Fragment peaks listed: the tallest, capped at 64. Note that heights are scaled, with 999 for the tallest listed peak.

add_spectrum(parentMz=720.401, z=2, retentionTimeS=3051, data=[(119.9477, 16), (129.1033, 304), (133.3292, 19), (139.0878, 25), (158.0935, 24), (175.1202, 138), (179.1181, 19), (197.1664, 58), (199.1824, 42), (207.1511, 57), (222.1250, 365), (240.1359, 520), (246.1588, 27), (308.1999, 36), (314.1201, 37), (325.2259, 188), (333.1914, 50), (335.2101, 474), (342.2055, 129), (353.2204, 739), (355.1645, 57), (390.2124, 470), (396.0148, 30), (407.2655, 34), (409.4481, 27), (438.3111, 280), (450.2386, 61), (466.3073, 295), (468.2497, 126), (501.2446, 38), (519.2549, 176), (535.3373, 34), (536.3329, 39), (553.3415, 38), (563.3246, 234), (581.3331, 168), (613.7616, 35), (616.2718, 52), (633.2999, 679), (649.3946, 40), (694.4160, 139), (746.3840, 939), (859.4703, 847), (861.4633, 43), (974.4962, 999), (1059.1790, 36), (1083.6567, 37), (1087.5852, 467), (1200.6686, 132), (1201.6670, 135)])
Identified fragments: 175.12 y1 +R, 246.16 y2 +A, 333.19 y3 +S, 390.21 y4 +G, 519.25 y5 +E, 633.30 y6 +N, 746.38 y7 +L, 859.47 y8 +L, 974.50 y9 +D, 1087.59 y10 +L, 1200.67 y11 +I, 240.14 b2 +[-17.0265]-QK, 353.22 b3 +I, 466.31 b4 +L, 581.33 b5 +D, 694.42 b6 +L, 158.09 y1-NH3, 501.24 y5-H2O, 616.27 y6-NH3, 222.13 b2-H2O, 335.21 b3-H2O, 563.32 b5-H2O, 325.23 a3, 438.31 a4, 553.34 a5, 342.21 internal ILD, 1201.67 y11 M+1
Top hit: [-17.0265]-QKILDLLNEGSAR - very high
PTMs: cyclisation to pyroglutamate on the N-terminus | Monoisotopic mass: 1438.7780 Da | Explained intensity: 88% | Cleavages seen: 11 of 12 | Protein's organism: Homo sapiens | Order not fixed by the main ion series: Q1-K2

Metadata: The sample originates from Homo sapiens. Cleaved with trypsin. Fragmentation by HCD.